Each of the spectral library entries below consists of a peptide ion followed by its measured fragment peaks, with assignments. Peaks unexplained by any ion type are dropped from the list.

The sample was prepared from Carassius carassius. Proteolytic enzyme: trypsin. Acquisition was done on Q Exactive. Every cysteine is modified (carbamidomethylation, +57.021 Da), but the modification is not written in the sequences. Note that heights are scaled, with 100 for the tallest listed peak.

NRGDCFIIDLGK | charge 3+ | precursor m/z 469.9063
204.134 35 y2
317.218 43 y3
432.244 19 y4
443.198 38 b4
545.329 100 y5
603.227 80 b5
658.417 30 y6
722.302 19 a6
750.294 83 b6
863.385 17 b7
Confidence: high, 99%